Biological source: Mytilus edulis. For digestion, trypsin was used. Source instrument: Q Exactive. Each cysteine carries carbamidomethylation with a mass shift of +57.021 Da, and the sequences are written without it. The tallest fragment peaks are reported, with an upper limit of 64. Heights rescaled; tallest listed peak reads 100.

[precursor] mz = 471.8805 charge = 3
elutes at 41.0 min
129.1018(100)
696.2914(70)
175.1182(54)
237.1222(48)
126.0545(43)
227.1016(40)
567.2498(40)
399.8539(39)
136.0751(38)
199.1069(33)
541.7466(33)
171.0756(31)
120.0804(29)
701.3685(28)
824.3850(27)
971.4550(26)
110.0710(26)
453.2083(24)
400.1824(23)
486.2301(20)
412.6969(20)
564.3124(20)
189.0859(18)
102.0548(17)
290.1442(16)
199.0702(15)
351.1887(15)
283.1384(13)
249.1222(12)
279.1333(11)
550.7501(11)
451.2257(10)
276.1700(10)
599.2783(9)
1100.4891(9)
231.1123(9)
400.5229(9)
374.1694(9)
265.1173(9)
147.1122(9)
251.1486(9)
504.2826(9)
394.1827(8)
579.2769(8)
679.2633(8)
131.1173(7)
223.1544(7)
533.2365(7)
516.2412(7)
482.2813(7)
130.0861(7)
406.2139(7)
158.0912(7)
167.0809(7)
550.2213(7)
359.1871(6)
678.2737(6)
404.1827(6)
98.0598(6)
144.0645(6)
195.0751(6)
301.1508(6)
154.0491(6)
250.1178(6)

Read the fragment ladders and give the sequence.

The neutral mass is 1412.620 Da for the 3+ precursor at m/z 471.8805.

Series: y; read from: C-terminus; start: water plus a proton (19.018):
y1 175.1182: +156.1004 = R
y2 290.1442: +115.0260 = D
y3 453.2083: +163.0641 = Y
y4 567.2498: +114.0415 = N
y5 696.2914: +129.0416 = E
y6 824.3850: +128.0936 = K
y7 971.4550: +147.0700 = F
y8 1100.4891: +129.0341 = E
Subtract the last y ion from the whole peptide (MH+): 313.14 = a gap, not read here

Putting the steps together: (313.14 Da)EFKENYDR. This is not a full sequence.

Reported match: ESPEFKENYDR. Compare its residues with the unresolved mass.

ESP weighs 313.127, for the gap of 313.14.
Calculated mass 1412.621 Da; observed 1412.620 Da.

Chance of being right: 99%
Annotated peaks: y1 at 175.12; y2 at 290.14; y3 at 453.21; y4 at 567.25; y5 at 696.29; y6 at 824.39; y6²⁺ at 412.70; y7 at 971.46; y7²⁺ at 486.23; y8 at 1100.49; y8²⁺ at 550.75; y9²⁺ at 599.28; y9³⁺ at 399.85; y1-NH3 at 158.09; y4-NH3 at 550.22; y5-NH3 at 679.26; y6-NH3²⁺ at 404.18; y8-H2O²⁺ at 541.75; b2-H2O at 199.07; a1 at 102.05; a2 at 189.09; internal PE-CO at 199.11; internal PE at 227.10; internal FK at 276.17; internal PEF at 374.17; imm F at 120.08; imm Y at 136.08